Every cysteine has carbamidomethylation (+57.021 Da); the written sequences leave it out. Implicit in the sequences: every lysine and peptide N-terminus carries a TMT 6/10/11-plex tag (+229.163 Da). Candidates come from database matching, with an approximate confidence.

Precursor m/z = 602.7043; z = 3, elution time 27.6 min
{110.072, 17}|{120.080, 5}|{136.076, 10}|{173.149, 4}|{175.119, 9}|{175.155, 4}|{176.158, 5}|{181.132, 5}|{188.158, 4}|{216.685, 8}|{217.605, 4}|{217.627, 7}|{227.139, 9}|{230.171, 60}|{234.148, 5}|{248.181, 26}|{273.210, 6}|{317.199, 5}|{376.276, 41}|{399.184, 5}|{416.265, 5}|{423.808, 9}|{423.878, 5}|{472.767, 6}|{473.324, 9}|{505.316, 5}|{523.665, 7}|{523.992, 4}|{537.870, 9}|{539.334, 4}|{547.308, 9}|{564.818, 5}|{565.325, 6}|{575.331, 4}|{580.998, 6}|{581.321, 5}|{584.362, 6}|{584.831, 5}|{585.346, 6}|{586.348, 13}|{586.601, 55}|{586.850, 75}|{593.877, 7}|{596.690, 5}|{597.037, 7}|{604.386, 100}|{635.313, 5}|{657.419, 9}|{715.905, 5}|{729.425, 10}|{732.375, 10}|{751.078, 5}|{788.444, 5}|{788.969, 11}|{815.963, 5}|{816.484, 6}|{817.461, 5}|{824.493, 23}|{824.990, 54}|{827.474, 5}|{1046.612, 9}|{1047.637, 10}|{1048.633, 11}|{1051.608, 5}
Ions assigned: 376.28 is y1 +K, 423.81 is y3^2 +LK, 537.87 is y5^2 +VE, 732.38 is b6, 715.91 is b10^2, 593.88 is y6-NH3^2, 596.69 is precursor-H2O^3, 597.04 is precursor-NH3^3, 230.17 is tag ion
ID: GSGTAEVELKK
Confidence in the match: 90%
Modified residues: only the fixed ones
Chemical formula: C71[13C]12H143N16[15N]3O24
Backbone bonds with an ion: 3 of 10
Order not fixed by the main ion series: G1-E6, V7-E8, L9-K10

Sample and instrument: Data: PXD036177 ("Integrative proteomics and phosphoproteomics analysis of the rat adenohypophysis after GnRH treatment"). The sample is from Rattus norvegicus. Recorded for this sample: material: adenohypophysis; multiplexed conditions: negative control and GnRH (gonadorelin) treated. For digestion, trypsin was used. Instrument: Q Exactive HF; fragmentation: HCD.